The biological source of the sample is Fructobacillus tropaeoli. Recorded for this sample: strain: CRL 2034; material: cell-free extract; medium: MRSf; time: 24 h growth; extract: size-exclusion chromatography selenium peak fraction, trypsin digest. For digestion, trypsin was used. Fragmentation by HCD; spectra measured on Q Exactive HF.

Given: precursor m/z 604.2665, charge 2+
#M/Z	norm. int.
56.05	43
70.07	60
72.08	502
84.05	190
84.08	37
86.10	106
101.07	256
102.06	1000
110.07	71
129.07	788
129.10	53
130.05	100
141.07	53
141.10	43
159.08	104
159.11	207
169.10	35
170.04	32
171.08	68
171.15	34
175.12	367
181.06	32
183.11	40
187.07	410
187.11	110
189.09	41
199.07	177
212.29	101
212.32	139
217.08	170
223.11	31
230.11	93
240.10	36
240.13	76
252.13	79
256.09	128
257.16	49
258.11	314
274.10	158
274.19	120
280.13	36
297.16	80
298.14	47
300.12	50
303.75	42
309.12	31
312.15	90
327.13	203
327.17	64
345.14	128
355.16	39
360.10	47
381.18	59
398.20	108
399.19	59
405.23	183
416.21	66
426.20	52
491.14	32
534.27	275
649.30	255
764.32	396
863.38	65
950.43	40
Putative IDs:
* AGESVDDEMVR, firm, 99%
Modifications: none
Molecular formula: C47H78N14O21S
Precursor mass error: -0.2 ppm
Intensity explained: 78%
Cleavages seen: 9 of 10
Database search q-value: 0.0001
Stretches of unproven order: A1-G2
Ions assigned:
m/z 102.06: immonium E
m/z 129.07: b2
m/z 72.08: immonium V
m/z 187.07: int(GE)
m/z 764.32: y6
m/z 175.12: y1
m/z 258.11: b3
m/z 534.27: y4
m/z 101.07: a2
m/z 649.30: y5
m/z 159.11: int(SV-CO)
m/z 327.13: b4-H2O
m/z 84.05: immonium E-H2O
m/z 405.23: y3
m/z 199.07: int(ES-H2O)
m/z 217.08: int(ES)
m/z 274.10: int(GES)
m/z 256.09: int(GES-H2O)
m/z 345.14: b4
m/z 274.19: y2
m/z 187.11: int(SV)
m/z 159.08: int(GE-CO)
m/z 230.11: a3
m/z 863.38: y7
m/z 426.20: b5-H2O
m/z 257.16: y2-NH3
m/z 360.10: int(DDE)
m/z 189.09: int(ES-CO)
m/z 950.43: y8
m/z 240.10: b3-H2O
m/z 169.10: int(SV-H2O)
m/z 491.14: int(DDEM)